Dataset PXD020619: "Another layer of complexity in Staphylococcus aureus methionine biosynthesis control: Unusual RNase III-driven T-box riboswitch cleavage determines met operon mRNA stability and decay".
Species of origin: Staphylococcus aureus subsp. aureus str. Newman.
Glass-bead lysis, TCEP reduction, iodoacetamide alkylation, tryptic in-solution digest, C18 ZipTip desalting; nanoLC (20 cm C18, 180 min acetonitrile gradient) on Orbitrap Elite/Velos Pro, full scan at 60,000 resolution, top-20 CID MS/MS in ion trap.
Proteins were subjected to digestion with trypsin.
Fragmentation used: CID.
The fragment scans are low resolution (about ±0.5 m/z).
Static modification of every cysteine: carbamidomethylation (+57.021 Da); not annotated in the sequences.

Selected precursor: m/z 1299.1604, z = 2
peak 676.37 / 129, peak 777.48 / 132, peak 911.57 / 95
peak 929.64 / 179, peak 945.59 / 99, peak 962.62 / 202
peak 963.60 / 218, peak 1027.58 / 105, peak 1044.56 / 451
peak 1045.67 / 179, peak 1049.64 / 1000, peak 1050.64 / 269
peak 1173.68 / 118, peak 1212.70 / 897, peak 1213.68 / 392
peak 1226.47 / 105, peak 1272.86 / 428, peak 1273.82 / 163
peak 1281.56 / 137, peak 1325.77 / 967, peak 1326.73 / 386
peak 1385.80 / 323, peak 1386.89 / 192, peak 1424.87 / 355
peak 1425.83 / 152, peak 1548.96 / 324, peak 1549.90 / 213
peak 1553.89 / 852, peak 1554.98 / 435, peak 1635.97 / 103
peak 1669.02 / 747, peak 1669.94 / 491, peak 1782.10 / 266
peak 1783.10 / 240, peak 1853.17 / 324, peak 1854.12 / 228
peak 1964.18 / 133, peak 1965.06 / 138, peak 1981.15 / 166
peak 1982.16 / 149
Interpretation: KCQSLQAIDEVLYSGQTGMLSLR
Assignment confidence: secure
Formula: C110H185N31O37S2; Monoisotopic mass: 2596.2989 Da; Mass error: +2.8 ppm; Matched intensity: 96%; Bonds covered: 11 of 22; Protein: homocysteine desulfhydrase (NWMN_0351, A0A0H3KEB2); Protein positions: 260-282; Species: Staphylococcus aureus; Neutral mass: 2596.306 Da
Peak assignments:
mz,ion
676.37,y(6)
777.48,y(7) or y(14) 2+
911.57,b(8)-H2O
929.64,b(8)
945.59,y(9)-NH3
962.62,y(9)
1027.58,b(9)-NH3
1044.56,b(9)
1045.67,b(9) isotope
1049.64,y(10)
1050.64,y(10) isotope
1173.68,b(10)
1212.70,y(11)
1213.68,y(11) isotope
1272.86,b(11)
1273.82,b(11) isotope
1325.77,y(12)
1326.73,y(12) isotope
1385.80,b(12)
1386.89,b(12) isotope
1424.87,y(13)
1425.83,y(13) isotope
1548.96,b(13)
1549.90,b(13) isotope
1553.89,y(14)
1554.98,y(14) isotope
1635.97,b(14)
1669.02,y(15)
1669.94,y(15) isotope
1782.10,y(16)
1783.10,y(16) isotope
1853.17,y(17)
1854.12,y(17) isotope
1964.18,y(18)-NH3
1965.06,y(18)-NH3 isotope
1981.15,y(18)
1982.16,y(18) isotope